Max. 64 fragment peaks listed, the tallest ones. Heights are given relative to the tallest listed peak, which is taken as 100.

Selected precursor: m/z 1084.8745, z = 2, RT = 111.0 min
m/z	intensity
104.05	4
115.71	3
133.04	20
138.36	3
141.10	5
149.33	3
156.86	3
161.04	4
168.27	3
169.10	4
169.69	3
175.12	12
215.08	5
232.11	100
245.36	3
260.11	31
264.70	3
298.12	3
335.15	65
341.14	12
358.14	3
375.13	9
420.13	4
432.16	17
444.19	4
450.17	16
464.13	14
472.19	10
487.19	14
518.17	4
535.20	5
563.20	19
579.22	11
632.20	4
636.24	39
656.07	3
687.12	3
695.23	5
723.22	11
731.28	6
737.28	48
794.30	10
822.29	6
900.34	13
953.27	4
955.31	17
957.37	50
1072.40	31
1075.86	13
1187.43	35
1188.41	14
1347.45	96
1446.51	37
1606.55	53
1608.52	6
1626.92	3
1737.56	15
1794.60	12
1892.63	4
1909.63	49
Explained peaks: 175.12 is y1, 335.15 is y2, 450.17 is y3, 579.22 is y4, 636.24 is y5, 737.28 is y6, 900.34 is y7, 957.37 is y8, 1072.40 is y9, 1187.43 is y10, 1347.45 is y11, 1446.51 is y12, 1606.55 is y13, 1737.56 is y14, 1794.60 is y15, 1909.63 is y16, 955.31 is y16++, 260.11 is b2, 375.13 is b3, 432.16 is b4, 563.20 is b5, 723.22 is b6, 822.29 is b7, 1892.63 is y16-NH3, 133.04 is a1, 232.11 is a2, 535.20 is a5, 695.23 is a6, 794.30 is a7, 1075.86 is precursor-H2O++, 420.13 is int(C(cam)VC(cam)), 464.13 is int(N(deam)GMC(cam)), 104.05 is imm(M)
Candidate: C(cam)VN(deam)GMC(cam)VC(cam)DDGYTGEDC(cam)R, 0.99
Theoretical neutral mass: 2167.7373 Da
Error: -1.3 ppm
Explained intensity: 87%
From protein: Tenascin (TNC, P24821)
Taxon: Homo sapiens
Precursor neutral mass: 2167.734 Da

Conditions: Origin (species): Homo sapiens. Recorded for this sample: fraction: 04. The proteins underwent trypsin digestion. Fragmentation | HCD.